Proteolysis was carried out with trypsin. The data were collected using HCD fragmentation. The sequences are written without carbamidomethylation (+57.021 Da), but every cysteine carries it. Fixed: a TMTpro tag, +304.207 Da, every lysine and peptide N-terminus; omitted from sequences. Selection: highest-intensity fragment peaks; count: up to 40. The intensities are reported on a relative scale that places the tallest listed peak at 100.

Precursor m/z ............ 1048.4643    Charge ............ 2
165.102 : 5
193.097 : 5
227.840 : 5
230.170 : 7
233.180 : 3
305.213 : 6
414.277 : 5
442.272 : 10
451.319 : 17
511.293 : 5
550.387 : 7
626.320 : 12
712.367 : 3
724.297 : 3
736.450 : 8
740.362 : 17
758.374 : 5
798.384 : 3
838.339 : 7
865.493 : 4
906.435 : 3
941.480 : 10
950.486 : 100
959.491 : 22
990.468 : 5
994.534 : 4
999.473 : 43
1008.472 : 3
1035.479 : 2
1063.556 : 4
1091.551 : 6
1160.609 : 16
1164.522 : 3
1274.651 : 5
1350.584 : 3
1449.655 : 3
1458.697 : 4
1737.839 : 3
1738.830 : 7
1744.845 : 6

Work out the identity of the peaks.
whole tag	305.213
a1	414.277
b1	442.272
y1	451.319
b2-H3PO4	511.293
y2	550.387
b3-H3PO4	626.320
b3	724.297
y4	736.450
b4-H3PO4	740.362
b4	838.339
y5	865.493
y6	994.534
precursor-H3PO4(2+)	999.473
y7-H3PO4	1063.556
y8-H3PO4	1160.609
y9-H3PO4	1274.651

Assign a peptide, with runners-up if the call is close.
HS(+79.97)DNPS(+79.97)EEGEVK [0.99]

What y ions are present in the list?
y1, y2, y4, y5 and y6.

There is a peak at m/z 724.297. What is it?
m/z 724.297 corresponds to b3, i.e. the first 3 residues (HSD), charge 1+.